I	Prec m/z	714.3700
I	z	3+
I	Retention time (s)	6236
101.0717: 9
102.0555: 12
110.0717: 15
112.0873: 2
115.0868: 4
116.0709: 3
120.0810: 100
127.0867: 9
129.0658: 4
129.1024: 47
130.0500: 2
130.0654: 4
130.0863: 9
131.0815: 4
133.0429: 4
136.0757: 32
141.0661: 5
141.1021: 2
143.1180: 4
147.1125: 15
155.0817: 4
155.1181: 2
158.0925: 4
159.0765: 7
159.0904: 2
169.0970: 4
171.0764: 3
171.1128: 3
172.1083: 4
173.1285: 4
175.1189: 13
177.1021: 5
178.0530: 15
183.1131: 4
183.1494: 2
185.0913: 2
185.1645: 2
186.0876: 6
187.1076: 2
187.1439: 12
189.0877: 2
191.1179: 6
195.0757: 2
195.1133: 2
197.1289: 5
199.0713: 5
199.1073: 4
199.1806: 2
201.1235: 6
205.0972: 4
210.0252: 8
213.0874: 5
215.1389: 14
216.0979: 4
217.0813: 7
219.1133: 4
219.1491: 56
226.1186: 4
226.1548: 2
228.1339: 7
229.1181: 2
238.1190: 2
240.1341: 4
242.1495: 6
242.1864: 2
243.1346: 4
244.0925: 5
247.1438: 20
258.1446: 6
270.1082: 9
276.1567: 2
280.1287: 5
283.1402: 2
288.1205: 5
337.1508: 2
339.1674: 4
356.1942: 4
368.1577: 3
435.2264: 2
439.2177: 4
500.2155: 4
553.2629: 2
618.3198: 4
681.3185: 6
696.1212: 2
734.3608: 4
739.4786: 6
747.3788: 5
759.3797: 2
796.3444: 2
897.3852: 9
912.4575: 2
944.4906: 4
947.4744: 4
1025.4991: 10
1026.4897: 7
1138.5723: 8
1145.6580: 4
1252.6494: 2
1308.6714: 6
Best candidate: VFASELNAGIIKTDQNYEK at M+1 [0.90]
PTMs: none
Bond coverage: 12 of 18
Protein match: Leucine--tRNA ligase, cytoplasmic (LARS1, Q9P2J5)
Location: 796-814
Precursor neutral mass: 2140.088 Da (M+1 peak)
Order taken from the database: V1-F2, A3-L6, N7-A8, G9-I10
Peak assignments:
- y1, 147.1125
- y2, 276.1567
- y3, 439.2177
- y4, 553.2629
- y5, 681.3185
- y6, 796.3444
- y7, 897.3852
- y8, 1025.4991
- y9, 1138.5723
- y11, 1308.6714
- y13 2+, 747.3788
- y17 2+, 947.4744
- b2, 247.1438
- y1-H2O, 129.1024
- y1-NH3, 130.0863
- y2-H2O, 258.1446
- a2, 219.1491
- internal-AG, 129.0658
- internal-AS-CO, 131.0815
- internal-AS-H2O, 141.0661
- internal-GI-CO, 143.1180
- internal-NA-CO, 158.0925
- internal-AS, 159.0765
- internal-GI, 171.1128
- internal-NA, 186.0876
- internal-SE-CO, 189.0877
- internal-FA-CO, 191.1179
- internal-SE-H2O, 199.0713
- internal-EL-CO, 215.1389
- internal-DQ-CO, 216.0979
- internal-SE, 217.0813
- internal-FA, 219.1133
- internal-LN, 228.1339
- internal-AGI, 242.1495
- internal-IK, 242.1864
- internal-EL, 243.1346
- internal-DQ, 244.0925
- internal-ASE-H2O, 270.1082
- internal-ASE, 288.1205
- internal-LNAG, 356.1942
- immonium Q, 101.0717
- immonium E, 102.0555
- immonium F, 120.0810
- immonium Y, 136.0757

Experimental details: Source species: Homo sapiens. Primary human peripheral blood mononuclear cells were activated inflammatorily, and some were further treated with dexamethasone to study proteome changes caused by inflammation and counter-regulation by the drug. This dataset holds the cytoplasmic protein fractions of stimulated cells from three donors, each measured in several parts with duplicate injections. Experimental condition: material: peripheral blood mononuclear cells; treatment: inflammatory stimulation; extract: cytoplasmic protein fraction; method: Q Exactive, shotgun LC-MS/MS. The proteins had been digested by trypsin. Fragmentation: HCD.